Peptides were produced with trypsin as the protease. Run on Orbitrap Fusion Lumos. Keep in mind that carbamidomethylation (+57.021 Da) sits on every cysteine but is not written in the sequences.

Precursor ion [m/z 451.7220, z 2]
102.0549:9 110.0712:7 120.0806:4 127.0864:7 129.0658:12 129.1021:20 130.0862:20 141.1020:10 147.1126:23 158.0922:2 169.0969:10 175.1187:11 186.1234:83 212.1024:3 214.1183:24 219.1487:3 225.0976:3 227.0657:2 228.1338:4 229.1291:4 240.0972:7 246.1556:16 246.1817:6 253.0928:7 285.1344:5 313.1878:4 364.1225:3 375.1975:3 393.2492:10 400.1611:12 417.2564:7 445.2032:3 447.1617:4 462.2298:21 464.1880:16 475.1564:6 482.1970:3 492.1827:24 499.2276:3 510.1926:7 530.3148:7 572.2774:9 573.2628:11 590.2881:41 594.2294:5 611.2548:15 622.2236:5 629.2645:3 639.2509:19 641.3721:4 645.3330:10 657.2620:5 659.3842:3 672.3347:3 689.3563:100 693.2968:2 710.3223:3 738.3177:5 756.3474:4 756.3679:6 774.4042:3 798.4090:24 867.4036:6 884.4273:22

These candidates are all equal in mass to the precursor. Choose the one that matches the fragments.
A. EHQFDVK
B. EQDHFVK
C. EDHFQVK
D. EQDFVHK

EQDHFVK, choice B. b and y ion matches: 3 for A, 7 for B, 3 for C and 3 for D.

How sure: 0.99
Fragment ions: y1 (147.1126), y2 (246.1817), y3 (393.2492), y4 (530.3148), y5 (645.3330), b4 (510.1926), b5 (657.2620), y1-H2O (129.1021), y1-NH3 (130.0862), y6-NH3 (756.3679), b2-H2O (240.0972), b4-H2O (492.1827), b5-H2O (639.2509), b6-H2O (738.3177), a1 (102.0549), a4 (482.1970), a5 (629.2645), DHF internal (400.1611), DHFV internal (499.2276), immonium H (110.0712), immonium F (120.0806)
Likely interfering peptide: NVVQSEAR, 2+, precursor 451.74. Ions: y1 (175.1187), b2 (214.1183), y2 (246.1556), b3 (313.1878), y3 (375.1975), y4 (462.2298), y5 (590.2881), y6 (689.3563)